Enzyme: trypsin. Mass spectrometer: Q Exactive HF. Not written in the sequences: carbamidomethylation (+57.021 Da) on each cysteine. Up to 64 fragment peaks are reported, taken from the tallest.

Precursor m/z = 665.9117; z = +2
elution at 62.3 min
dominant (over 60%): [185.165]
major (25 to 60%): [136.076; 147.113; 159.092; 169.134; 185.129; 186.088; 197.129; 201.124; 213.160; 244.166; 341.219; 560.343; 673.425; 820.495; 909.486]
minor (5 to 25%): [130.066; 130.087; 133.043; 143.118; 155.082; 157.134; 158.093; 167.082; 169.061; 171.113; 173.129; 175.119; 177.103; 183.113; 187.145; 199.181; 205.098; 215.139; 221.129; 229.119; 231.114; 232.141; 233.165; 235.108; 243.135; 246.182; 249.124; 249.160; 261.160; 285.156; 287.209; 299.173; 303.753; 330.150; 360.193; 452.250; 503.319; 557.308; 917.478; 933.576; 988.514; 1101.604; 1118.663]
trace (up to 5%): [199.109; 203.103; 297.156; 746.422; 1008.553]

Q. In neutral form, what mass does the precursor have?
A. Evaluating 2 × (m/z − 1.00728) gives 1329.809 Da.

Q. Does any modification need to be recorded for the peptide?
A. No, nothing to report.

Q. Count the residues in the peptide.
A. 13 residues.

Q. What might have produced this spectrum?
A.
#1 LVGQIFLGGSIVK, probability 99%

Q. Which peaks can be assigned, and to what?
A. 130.087 = y1-NH3; 147.113 = y1; 185.165 = a2; 213.160 = b2; 246.182 = y2; 285.156 = VGQ internal; 299.173 = GQI internal; 503.319 = y5; 560.343 = y6; 673.425 = y7; 820.495 = y8; 933.576 = y9; 1118.663 = y11

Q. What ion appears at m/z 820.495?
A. m/z 820.495 corresponds to y8, i.e. the last 8 residues (FLGGSIVK), charge 1+.

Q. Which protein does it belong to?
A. Methanethiol oxidase (SELENBP1, F7CI32), residues 460 to 472.